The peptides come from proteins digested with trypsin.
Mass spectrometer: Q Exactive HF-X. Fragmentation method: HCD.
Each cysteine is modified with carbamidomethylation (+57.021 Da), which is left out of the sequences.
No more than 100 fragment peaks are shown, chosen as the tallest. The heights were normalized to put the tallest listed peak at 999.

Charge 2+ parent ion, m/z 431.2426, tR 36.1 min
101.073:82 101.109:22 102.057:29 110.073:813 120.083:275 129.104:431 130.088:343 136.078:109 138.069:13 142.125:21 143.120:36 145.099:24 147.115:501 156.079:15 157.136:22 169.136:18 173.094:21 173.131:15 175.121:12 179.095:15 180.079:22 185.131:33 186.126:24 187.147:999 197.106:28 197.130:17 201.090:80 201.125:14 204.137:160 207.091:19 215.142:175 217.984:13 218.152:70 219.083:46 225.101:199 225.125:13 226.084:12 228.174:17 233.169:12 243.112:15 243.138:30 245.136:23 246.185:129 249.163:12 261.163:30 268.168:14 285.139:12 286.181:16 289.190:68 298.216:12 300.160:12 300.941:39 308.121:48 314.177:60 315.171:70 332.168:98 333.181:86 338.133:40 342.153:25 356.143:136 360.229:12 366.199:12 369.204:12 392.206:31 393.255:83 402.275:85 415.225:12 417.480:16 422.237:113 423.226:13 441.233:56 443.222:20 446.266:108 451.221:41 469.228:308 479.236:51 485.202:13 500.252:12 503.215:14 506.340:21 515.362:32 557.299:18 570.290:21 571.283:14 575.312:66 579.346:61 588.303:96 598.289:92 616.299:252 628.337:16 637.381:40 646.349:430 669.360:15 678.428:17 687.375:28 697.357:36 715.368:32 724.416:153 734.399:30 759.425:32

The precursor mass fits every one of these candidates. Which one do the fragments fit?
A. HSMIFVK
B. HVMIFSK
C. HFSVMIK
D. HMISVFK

Select A (HSMIFVK). Matched ions (b and y): 11 for A, 4 for B, 4 for C and 5 for D.

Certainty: 99%
Peak assignments: 147.115 (y1); 246.185 (y2); 393.255 (y3); 506.340 (y4); 637.381 (y5); 724.416 (y6); 225.101 (b2); 356.143 (b3); 469.228 (b4); 616.299 (b5); 715.368 (b6); 129.104 (y1-18); 130.088 (y1-17); 228.174 (y2-18); 207.091 (b2-18); 338.133 (b3-18); 451.221 (b4-18); 598.289 (b5-18); 697.357 (b6-18); 197.106 (a2); 441.233 (a4); 588.303 (a5); 687.375 (a6); 422.237 (p-18^2); 219.083 (int SM); 233.169 (int IF-28); 245.136 (int MI); 261.163 (int IF); 332.168 (int SMI); 392.206 (int MIF); 479.236 (int SMIF); 101.109 (imm(K)); 110.073 (imm(H)); 120.083 (imm(F))